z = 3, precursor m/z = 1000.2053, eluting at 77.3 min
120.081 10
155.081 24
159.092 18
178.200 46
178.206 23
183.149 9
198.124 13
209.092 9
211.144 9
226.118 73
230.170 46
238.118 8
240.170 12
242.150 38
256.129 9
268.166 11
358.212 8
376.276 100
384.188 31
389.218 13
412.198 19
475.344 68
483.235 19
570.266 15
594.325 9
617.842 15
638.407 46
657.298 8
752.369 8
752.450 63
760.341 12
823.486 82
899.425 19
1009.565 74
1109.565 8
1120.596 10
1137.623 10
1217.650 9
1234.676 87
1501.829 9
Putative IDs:
* LQFPLPSAQWSLEPGIPQWANYVK[+229.1629]	90%
Elemental formula: C141[13C]4H213N32[15N]O36 | Calculated monoisotopic mass: 2997.5956 Da | Share of listed intensity explained: 89% | Bonds covered: 11 of 23 | Source protein: Galactokinase (Galk1, Q9R0N0) | Taxon: Mus musculus
Fragment assignments:
120.081 10 F immonium
155.081 24 internal-PG
159.092 18 W immonium
178.200 46 unknown
178.206 23 unknown
183.149 9 internal-PL-CO
198.124 13 internal-PQ-CO
209.092 9 unknown
211.144 9 internal-PL
226.118 73 internal-PQ
230.170 46 intact tag
238.118 8 internal-PSA-H2O
240.170 12 unknown
242.150 38 b2
256.129 9 internal-PSA
268.166 11 internal-PGI
358.212 8 internal-FPL
376.276 100 y1
384.188 31 internal-PSAQ
389.218 13 b3
412.198 19 internal-PQW
475.344 68 y2
483.235 19 internal-PQWA
570.266 15 internal-PSAQW
594.325 9 internal-PLPSAQ
617.842 15 y8++
638.407 46 y3
657.298 8 internal-PSAQWS
752.369 8 unknown
752.450 63 y4
760.341 12 internal-PQWANY
823.486 82 y5
899.425 19 unknown
1009.565 74 y6
1109.565 8 unknown
1120.596 10 y7-NH3
1137.623 10 y7
1217.650 9 y8-NH3
1234.676 87 y8
1501.829 9 y11

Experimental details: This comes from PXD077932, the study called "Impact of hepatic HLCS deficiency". The sample was sourced from Mus musculus. Sample details: run type: fraction series; material: liver; genotype: Hlcs floxed; time: 24 h fasted; tmt mix: eGFP-injected control and iCre-injected Hlcs liver knockout; fraction: 11. Proteins were proteolysed with trypsin. Fragmentation was carried out by HCD, with Orbitrap Fusion Lumos as the instrument.